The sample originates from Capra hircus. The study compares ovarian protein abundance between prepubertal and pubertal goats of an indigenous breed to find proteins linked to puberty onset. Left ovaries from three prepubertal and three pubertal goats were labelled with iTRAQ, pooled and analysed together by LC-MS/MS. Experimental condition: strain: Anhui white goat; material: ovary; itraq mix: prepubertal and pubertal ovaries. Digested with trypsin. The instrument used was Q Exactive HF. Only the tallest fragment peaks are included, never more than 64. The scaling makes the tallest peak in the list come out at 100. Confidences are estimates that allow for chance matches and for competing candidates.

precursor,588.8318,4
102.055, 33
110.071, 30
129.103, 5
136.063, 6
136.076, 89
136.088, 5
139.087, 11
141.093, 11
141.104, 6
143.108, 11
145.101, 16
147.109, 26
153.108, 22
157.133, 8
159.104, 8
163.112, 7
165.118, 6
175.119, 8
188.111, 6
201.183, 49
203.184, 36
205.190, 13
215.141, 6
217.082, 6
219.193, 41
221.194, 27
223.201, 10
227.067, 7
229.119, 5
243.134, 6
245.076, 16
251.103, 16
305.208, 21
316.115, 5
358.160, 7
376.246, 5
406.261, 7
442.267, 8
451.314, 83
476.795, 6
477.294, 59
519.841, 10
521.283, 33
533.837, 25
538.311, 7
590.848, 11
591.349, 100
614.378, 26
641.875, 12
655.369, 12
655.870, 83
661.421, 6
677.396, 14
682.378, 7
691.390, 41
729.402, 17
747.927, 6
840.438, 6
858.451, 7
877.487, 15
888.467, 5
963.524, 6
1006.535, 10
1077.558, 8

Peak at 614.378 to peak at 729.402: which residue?
The residue mass of aspartate (D) is 115.027, which matches the gap of 115.024.

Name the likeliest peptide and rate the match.
(itraq8)-TDK(itraq8)LDEALEDYK(itraq8) [high]

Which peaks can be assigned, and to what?
102.055  immonium E
136.076  immonium Y
217.082  int DE-CO
227.067  int DE-H2O
229.119  int LD
243.134  int LE
245.076  int DE
358.160  int LDE
406.261  b1
451.314  y1
477.294  b3²⁺
521.283  b2
533.837  b4²⁺
591.349  b5²⁺
614.378  y2
655.870  b6²⁺
682.378  b7-H2O²⁺
691.390  b7²⁺
729.402  y3
747.927  b8²⁺
840.438  y4-H2O
858.451  y4

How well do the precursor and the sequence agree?
That is an error of -0.3 ppm, since the calculated m/z is 588.8320.

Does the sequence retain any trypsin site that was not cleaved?
After K3; 1 in total.

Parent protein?
Tetratricopeptide repeat protein 1 (TTC1, A0A452EBU0), residues 203 to 214; number of other genes with the same peptide: 1.

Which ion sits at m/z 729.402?
m/z 729.402 corresponds to y3, i.e. the last 3 residues (DYK), charge 1+.